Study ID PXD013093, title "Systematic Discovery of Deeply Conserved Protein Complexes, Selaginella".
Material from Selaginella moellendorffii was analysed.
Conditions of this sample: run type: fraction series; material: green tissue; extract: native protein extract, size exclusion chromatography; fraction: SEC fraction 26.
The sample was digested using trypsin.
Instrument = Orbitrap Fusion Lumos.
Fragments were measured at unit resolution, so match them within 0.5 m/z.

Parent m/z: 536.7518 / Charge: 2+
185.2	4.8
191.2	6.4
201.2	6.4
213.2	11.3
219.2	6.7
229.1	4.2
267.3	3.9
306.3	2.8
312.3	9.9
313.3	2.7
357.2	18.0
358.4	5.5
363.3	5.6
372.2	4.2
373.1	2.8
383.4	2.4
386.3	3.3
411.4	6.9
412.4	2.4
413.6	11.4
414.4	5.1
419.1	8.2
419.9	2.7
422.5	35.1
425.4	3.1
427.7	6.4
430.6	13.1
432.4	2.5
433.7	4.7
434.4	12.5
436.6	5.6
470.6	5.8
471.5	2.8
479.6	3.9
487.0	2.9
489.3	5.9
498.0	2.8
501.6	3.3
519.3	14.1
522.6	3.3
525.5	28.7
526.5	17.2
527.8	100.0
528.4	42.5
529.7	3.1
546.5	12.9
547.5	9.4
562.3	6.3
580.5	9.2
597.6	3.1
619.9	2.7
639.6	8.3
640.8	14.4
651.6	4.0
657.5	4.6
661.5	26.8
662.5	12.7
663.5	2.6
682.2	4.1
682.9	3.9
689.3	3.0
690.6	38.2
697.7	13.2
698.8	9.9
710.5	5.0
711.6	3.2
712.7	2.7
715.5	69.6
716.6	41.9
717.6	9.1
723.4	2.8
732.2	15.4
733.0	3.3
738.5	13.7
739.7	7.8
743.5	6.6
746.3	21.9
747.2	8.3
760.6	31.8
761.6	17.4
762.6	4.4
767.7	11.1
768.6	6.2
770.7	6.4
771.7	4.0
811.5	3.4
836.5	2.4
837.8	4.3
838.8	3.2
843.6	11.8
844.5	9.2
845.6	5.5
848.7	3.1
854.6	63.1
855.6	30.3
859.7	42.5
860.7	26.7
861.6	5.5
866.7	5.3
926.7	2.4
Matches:
1) AFSGYLGDDK (0.99)
Mods: none; Backbone bonds with an ion: 4 of 9; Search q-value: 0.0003; Order not fixed by the main ion series: A1-F2, S3-G4, Y5-L6, G7-D8, D9-K10
Marked peaks: 434.4 (y4), 854.6 (y8), 219.2 (b2), 363.3 (b4), 811.5 (b8), 201.2 (b2-H2O), 191.2 (a2), 527.8 (precursor-H2O²⁺), 855.6 (y8 M+1)